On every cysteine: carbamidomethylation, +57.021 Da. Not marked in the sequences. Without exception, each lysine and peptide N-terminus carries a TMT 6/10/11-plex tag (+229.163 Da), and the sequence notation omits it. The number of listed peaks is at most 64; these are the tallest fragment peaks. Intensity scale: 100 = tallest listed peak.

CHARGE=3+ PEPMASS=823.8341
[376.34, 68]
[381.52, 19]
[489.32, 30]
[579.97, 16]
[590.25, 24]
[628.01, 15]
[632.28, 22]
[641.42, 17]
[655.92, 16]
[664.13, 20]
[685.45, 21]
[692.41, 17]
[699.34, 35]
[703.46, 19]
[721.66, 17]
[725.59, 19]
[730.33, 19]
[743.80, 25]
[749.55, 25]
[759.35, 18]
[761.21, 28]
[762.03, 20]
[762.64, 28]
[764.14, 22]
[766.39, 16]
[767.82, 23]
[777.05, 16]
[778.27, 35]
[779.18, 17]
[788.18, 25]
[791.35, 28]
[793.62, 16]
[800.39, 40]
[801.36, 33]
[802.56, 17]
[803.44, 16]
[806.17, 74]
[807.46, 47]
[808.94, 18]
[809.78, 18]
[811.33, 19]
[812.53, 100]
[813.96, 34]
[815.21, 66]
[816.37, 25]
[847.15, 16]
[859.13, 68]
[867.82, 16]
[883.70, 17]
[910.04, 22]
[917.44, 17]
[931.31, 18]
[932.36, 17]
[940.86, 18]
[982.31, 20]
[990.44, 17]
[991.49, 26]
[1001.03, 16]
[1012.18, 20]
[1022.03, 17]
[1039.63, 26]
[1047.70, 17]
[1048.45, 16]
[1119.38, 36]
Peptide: LKAEDASGREHLITLK via the M+1 peak [0.40]; TGQINGDLLIYHVLLTLK [0.20]; none of these [0.40]
Another sequence also explains some of the peaks.
Measured neutral mass: 2468.480 Da (M+1 peak)
Peak assignments (best match):
[376.34, 68] y1
[381.52, 19] ?
[489.32, 30] y2
[579.97, 16] ?
[590.25, 24] y3
[628.01, 15] ?
[632.28, 22] ?
[641.42, 17] ?
[655.92, 16] ?
[664.13, 20] ?
[685.45, 21] ?
[692.41, 17] ?
[699.34, 35] ?
[703.46, 19] y4
[721.66, 17] ?
[725.59, 19] ?
[730.33, 19] ?
[743.80, 25] ?
[749.55, 25] ?
[759.35, 18] ?
[761.21, 28] ?
[762.03, 20] ?
[762.64, 28] ?
[764.14, 22] ?
[766.39, 16] ?
[767.82, 23] ?
[777.05, 16] ?
[778.27, 35] ?
[779.18, 17] ?
[788.18, 25] ?
[791.35, 28] ?
[793.62, 16] ?
[800.39, 40] ?
[801.36, 33] ?
[802.56, 17] ?
[803.44, 16] ?
[806.17, 74] ?
[807.46, 47] ?
[808.94, 18] ?
[809.78, 18] ?
[811.33, 19] ?
[812.53, 100] ?
[813.96, 34] ?
[815.21, 66] ?
[816.37, 25] ?
[847.15, 16] ?
[859.13, 68] ?
[867.82, 16] ?
[883.70, 17] b12 2+
[910.04, 22] ?
[917.44, 17] ?
[931.31, 18] ?
[932.36, 17] ?
[940.86, 18] ?
[982.31, 20] ?
[990.44, 17] b14 2+
[991.49, 26] ?
[1001.03, 16] ?
[1012.18, 20] ?
[1022.03, 17] ?
[1039.63, 26] ?
[1047.70, 17] ?
[1048.45, 16] ?
[1119.38, 36] ?

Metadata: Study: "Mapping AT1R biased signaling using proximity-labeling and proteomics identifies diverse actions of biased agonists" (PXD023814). The specimen is from Homo sapiens. Recorded for this sample: material: cells (streptavidin-enriched proximity-labeled proteins); genotype: doxycycline-inducible AT1R-APEX overexpression; extract: biotin-streptavidin enrichment; method: TMT multiplexed labeling, Orbitrap. enzyme=trypsin. Fragmentation used: CID. Fragments were measured at unit resolution, so match them within 0.5 m/z.